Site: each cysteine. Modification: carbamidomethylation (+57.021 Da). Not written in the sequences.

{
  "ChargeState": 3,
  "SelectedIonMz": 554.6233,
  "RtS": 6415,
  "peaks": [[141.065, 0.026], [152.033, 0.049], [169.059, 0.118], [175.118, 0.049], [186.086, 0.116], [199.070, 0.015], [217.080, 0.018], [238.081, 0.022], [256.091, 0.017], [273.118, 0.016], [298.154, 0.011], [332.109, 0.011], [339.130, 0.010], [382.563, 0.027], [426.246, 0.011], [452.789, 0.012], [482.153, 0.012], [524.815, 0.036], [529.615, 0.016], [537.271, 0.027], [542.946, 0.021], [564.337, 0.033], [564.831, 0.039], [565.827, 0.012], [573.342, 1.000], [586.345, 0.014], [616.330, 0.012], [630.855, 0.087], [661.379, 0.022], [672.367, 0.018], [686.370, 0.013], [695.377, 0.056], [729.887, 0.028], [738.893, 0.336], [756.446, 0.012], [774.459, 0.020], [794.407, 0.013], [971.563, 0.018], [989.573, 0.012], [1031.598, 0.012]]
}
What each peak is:
  169.059 b2-NH3
  175.118 y1
  186.086 b2
  199.070 int(SE-H2O)
  217.080 int(SE)
  256.091 b3-NH3
  273.118 b3
  332.109 int(SED)
  452.789 y7²⁺
  524.815 y9²⁺
  564.337 y10-H2O²⁺
  564.831 y10-NH3²⁺
  573.342 y10²⁺
  630.855 y11²⁺
  661.379 y5-NH3
  686.370 y12-H2O²⁺
  695.377 y12²⁺
  729.887 y13-H2O²⁺
  738.893 y13²⁺
  774.459 y6-NH3
  794.407 y14-NH3²⁺
  1031.598 y9-NH3
Putative peptide: GQSEDPGSLLSLFRR
Match confidence: secure, 99%
PTMs: none | Calculated mass: 1660.8533 Da | Intensity explained: 86% | Protein: Amino acid transporter heavy chain SLC3A2 (SLC3A2, P08195) | Residues the ladder does not order: G1-Q2, G7-S8, L9-R14

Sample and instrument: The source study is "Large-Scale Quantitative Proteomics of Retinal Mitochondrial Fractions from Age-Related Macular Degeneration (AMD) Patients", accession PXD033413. Source organism: Homo sapiens. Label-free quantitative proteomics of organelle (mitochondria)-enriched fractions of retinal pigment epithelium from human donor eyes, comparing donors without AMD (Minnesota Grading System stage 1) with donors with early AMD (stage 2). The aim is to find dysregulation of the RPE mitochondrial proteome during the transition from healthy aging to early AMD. Conditions of this sample: material: retinal pigment epithelium, organelle-enriched fraction; clinical group: no AMD (Minnesota Grading System stage 1). Digestion of the proteins employed trypsin. These spectra were measured on Orbitrap Fusion Lumos.